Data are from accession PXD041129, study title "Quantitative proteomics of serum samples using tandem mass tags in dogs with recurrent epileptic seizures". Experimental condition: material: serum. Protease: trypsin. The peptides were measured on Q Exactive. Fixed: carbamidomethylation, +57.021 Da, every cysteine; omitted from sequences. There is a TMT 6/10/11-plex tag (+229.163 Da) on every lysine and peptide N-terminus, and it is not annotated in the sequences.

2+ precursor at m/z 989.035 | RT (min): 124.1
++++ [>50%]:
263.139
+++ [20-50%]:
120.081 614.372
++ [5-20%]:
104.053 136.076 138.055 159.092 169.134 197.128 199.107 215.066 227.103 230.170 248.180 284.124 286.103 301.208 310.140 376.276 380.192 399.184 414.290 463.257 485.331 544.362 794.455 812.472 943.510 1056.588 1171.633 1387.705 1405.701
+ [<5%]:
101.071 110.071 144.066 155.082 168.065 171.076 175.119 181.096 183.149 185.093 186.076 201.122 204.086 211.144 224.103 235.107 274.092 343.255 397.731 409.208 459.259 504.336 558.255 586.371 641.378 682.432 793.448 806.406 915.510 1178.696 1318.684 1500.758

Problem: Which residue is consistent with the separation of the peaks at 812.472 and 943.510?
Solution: The interval measures 131.038 and matches methionine (M), residue mass 131.040.

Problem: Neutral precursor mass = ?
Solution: 1976.055 Da; that is (m/z − 1.00728) times 2.

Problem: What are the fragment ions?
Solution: 263.14 is y2 | 459.26 is y4 | 301.21 is b1 | 414.29 is b2 | 485.33 is b3 | 614.37 is b4 | 812.47 is b6 | 943.51 is b7 | 1056.59 is b8 | 1171.63 is b9 | 1318.68 is b10 | 1405.70 is b11 | 641.38 is y6-H2O | 794.46 is b6-H2O | 1387.71 is b11-H2O | 586.37 is a4 | 915.51 is a7 | 169.13 is int(PV-CO) | 181.10 is int(PT-H2O) | 183.15 is int(IP-CO) | 197.13 is int(PV) | 199.11 is int(PT) | 201.12 is int(SI) | 211.14 is int(IP) | 227.10 is int(EP) | 235.11 is int(FS) | 399.18 is int(AEPT) | 558.26 is int(PTMID) | 104.05 is imm. M | 120.08 is imm. F | 230.17 is whole tag

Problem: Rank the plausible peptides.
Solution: ALAEPTMIDFSIPVPF (99%)

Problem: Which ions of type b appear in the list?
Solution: b1, b2, b3, b4, b6, b7, b8, b9, b10 and b11.